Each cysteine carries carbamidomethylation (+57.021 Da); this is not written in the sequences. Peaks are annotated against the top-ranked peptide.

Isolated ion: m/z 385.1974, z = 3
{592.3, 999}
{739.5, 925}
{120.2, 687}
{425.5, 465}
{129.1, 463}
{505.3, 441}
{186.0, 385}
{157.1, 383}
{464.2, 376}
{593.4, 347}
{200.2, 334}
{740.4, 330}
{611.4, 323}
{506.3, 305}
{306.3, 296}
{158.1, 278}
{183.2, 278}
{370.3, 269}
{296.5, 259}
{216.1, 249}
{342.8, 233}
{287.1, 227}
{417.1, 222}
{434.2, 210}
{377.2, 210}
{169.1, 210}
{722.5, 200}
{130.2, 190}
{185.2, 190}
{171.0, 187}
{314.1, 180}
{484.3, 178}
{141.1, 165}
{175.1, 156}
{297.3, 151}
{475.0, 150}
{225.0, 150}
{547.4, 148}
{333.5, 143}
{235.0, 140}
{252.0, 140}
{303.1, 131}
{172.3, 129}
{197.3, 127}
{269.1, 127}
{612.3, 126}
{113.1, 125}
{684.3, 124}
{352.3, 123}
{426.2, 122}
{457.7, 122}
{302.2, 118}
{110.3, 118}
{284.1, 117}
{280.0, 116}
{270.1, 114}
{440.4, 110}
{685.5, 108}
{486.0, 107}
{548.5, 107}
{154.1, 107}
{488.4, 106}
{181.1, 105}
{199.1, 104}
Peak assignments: y2 +RK 303.1, y3 +M 434.2, y4 +A 505.3, y5 +S 592.3, y6 +F 739.5, y6++ 370.3, b2 +TN 216.1, b3 +A 287.1, b8++ 426.2, y1-H2O 129.1, b2-NH3 199.1, b3-H2O 269.1, imm F 120.2, y5 isotope 593.4, y6 isotope 740.4
Proposed peptide: TNAQFSAMRK 99%
Mods: none
Formula: C48H80N16O15S
Mass error: -0.5 ppm
Precursor neutral mass: 1152.570 Da

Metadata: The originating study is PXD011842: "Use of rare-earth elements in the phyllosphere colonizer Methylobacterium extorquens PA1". The material is from Methylorubrum extorquens PA1. Recorded for this sample: strain: PA1; material: bacterial cells; setting: in planta (Arabidopsis thaliana phyllosphere). The proteins had been digested by trypsin. The instrument was Orbitrap Fusion, and the fragmentation method was HCD. Low-resolution MS/MS; allow 0.5 m/z on fragment masses.